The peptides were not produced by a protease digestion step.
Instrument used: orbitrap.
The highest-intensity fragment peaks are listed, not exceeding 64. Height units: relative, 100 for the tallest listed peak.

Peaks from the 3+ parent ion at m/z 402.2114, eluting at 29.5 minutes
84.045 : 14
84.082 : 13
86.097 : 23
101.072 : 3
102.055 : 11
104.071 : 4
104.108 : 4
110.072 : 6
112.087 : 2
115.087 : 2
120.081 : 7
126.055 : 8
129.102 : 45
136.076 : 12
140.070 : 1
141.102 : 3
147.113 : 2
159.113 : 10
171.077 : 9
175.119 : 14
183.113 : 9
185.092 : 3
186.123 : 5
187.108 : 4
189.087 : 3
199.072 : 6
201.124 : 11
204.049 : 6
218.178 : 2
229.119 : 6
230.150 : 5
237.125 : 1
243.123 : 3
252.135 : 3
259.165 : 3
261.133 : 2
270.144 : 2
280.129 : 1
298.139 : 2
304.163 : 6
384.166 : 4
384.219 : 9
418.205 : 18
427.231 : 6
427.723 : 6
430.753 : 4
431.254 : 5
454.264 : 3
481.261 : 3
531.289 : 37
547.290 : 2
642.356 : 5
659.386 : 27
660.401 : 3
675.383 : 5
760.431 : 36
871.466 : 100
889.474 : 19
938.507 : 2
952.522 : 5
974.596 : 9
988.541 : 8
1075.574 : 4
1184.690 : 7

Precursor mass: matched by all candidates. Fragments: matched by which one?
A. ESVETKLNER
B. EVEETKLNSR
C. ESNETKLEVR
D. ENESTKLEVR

A, namely ESVETKLNER.

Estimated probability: 0.99
Ions assigned: 84.05 immonium E-H2O | 84.08 immonium K-NH3 | 86.10 immonium L/I | 102.06 a1 | 112.09 immonium R-NH3 | 159.11 internal SV-CO | 175.12 y1 | 187.11 internal SV | 189.09 a2 | 199.07 b2-H2O | 201.12 internal VE-CO | 229.12 internal VE | 230.15 internal TK | 298.14 b3-H2O | 304.16 y2 | 418.21 y3 | 531.29 y4 | 642.36 y5-NH3 | 659.39 y5 | 760.43 y6 | 871.47 y7-H2O | 889.47 y7 | 988.54 y8 | 1075.57 y9